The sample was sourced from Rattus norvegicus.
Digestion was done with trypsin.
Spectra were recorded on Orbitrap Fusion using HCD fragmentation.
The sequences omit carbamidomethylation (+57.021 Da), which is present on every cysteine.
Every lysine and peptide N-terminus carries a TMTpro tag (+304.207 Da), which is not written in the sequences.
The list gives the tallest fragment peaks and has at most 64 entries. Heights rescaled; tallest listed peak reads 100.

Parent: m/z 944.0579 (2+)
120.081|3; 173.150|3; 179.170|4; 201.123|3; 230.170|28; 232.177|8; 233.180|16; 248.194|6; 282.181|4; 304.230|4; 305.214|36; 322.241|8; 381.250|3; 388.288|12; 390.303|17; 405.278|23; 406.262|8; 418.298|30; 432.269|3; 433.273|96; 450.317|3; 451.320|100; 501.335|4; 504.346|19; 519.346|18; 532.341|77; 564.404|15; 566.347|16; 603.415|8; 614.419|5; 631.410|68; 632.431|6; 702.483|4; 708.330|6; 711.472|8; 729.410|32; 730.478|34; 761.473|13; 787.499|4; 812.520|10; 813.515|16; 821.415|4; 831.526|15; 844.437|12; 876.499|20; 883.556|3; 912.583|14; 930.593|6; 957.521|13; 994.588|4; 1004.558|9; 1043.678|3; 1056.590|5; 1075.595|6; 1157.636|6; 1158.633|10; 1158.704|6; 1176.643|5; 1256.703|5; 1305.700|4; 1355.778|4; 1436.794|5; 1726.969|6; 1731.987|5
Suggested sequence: LTLEDQATFIK [0.99]
Modified residues: only the fixed ones
Theoretical neutral mass: 1886.1010 Da
Protein: Dystroglycan 1 (Dag1, F1M8K0)
Order not shown by the fragments: none
Annotated peaks: y1 (451.320) | y5-H2O++ (433.273) | tag ion (305.214) | b1 (418.298) | b5 (876.499) | b2 (519.346) | a1 (390.303) | y2 (564.404) | b4 (761.473) | y4 (812.520) | b8-H2O (1158.633) | b6 (1004.558) | y3 (711.472) | b3 (632.431) | b7 (1075.595) | b3-H2O (614.419) | b8 (1176.643) | b10 (1436.794) | b2-H2O (501.335) | b9-H2O (1305.700) | y6-NH3 (994.588) | F immonium (120.081) | y5 (883.556)